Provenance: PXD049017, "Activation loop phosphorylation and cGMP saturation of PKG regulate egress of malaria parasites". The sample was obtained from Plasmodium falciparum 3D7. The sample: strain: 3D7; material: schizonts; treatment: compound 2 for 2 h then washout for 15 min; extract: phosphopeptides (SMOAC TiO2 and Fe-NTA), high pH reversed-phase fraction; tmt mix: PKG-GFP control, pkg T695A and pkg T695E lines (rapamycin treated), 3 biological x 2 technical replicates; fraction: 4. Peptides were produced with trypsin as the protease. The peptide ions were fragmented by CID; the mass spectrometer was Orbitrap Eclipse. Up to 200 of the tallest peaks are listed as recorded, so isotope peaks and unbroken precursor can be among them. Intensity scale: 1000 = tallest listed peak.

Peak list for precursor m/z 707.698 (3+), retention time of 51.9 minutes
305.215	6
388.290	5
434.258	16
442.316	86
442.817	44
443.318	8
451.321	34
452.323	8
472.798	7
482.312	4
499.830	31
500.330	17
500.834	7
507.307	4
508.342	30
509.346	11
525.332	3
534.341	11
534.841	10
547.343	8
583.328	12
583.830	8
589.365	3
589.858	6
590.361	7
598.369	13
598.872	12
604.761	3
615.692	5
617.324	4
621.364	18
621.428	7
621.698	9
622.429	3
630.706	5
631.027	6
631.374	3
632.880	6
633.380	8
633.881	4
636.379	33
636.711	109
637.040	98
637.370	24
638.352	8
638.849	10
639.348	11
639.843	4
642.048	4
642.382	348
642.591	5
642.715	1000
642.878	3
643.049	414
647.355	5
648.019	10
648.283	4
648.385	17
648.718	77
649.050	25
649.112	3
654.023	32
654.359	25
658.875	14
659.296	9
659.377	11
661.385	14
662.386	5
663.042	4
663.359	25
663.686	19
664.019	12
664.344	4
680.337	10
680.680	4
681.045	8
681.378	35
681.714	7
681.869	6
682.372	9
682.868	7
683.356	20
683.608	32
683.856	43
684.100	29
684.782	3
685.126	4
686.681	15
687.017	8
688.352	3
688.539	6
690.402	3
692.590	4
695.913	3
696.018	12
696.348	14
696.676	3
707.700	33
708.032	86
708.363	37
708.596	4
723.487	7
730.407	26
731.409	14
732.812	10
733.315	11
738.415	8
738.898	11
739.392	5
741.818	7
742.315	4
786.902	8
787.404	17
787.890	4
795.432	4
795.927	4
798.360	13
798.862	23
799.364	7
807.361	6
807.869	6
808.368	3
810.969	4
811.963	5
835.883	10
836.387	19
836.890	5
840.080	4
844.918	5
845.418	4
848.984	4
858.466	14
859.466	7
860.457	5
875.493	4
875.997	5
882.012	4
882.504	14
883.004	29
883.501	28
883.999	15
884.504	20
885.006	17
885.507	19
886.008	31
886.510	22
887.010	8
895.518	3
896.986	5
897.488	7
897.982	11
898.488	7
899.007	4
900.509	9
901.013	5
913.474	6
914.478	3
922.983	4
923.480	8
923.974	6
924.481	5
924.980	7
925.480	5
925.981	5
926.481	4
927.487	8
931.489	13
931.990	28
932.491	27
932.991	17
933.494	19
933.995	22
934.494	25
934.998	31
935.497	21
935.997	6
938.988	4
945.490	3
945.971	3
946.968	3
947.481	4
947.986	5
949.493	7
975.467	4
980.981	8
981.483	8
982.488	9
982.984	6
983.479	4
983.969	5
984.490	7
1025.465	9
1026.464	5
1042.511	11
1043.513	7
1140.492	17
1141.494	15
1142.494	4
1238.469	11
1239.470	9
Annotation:
451.321 y1 +K(+304.21)
442.316 y2++ +K(+304.21)
499.830 y3++ +D
583.328 y4++ +S(+79.97)
647.355 y5++ +Q
434.258 b1 +(+304.21)-E
547.343 b2 +I
661.385 b3 +N
1238.469 b7
835.883 b8++ +K(+304.21)
534.341 y4-H3PO4++
598.369 y5-H3PO4++
638.352 y5-H2O++
638.849 y5-NH3++
681.869 y6-H3PO4++
795.432 y8-H3PO4++
730.407 b4-H3PO4
858.466 b5-H3PO4
1025.465 b6-H3PO4
1140.492 b7-H3PO4
786.902 b8-H3PO4++
707.700 precursor+++
305.215 cleaved tag
442.817 y2++ 13C
443.318 y2++ 13C2
452.323 y1 13C
500.330 y3++ 13C
500.834 y3++ 13C2
534.841 y4-H3PO4++ 13C
583.830 y4++ 13C
598.872 y5-H3PO4++ 13C
639.348 y5-NH3++ 13C
662.386 b3 13C
682.372 y6-H3PO4++ 13C
682.868 y6-H3PO4++ 13C2
731.409 b4-H3PO4 13C
795.927 y8-H3PO4++ 13C
836.387 b8++ 13C
836.890 b8++ 13C2
859.466 b5-H3PO4 13C
1026.464 b6-H3PO4 13C
1141.494 b7-H3PO4 13C
1142.494 b7-H3PO4 13C2
1239.470 b7 13C
Candidate peptides:
- (+304.21)-EINS(+79.97)QS(+79.97)DK(+304.21)K(+304.21): 90%
Modifications: a TMTpro tag on the N-terminus, phosphorylation on S4, phosphorylation on S6, a TMTpro tag on K8 and a TMTpro tag on K9
Formula: C66[13C]21H150N16[15N]6O33P2
Calculated mass: 2120.0738 Da
Intensity explained: 14%
Backbone bonds with an ion: 8 of 8
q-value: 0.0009
Order not shown by the fragments: none